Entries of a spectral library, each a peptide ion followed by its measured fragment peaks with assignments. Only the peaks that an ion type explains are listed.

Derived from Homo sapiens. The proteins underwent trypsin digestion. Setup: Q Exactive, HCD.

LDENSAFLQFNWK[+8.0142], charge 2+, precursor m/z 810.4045
101.072, 13 imm(Q);
102.056, 18 imm(E);
120.081, 37 imm(F);
137.117, 13 y1-H2O;
155.128, 34 y1;
159.092, 27 imm(W);
201.124, 46 a2;
202.083, 20 int. NS;
217.083, 10 int. DE-CO;
226.083, 20 int. EN-H2O;
229.119, 100 b2;
242.151, 11 int. LQ;
244.094, 13 int. EN;
245.077, 36 int. DE;
262.120, 8 int. FN;
301.131, 7 int. NW;
306.146, 10 int. SAF;
313.113, 18 int. ENS-H2O;
331.126, 9 int. ENS;
341.208, 40 y2;
358.165, 23 b3;
359.121, 19 int. DEN;
389.219, 12 int. FLQ;
390.180, 7 int. QFN;
438.224, 17 y3-NH3;
455.251, 61 y3;
559.236, 13 b5;
585.293, 12 y4-NH3;
602.320, 77 y4;
713.352, 28 y5-NH3;
730.380, 56 y5;
760.319, 10 b7-NH3;
826.432, 8 y6-NH3;
843.465, 75 y6;
973.501, 8 y7-NH3;
990.533, 100 y7;
1061.571, 46 y8;
1148.602, 40 y9;
1262.647, 24 y10
Reliability: high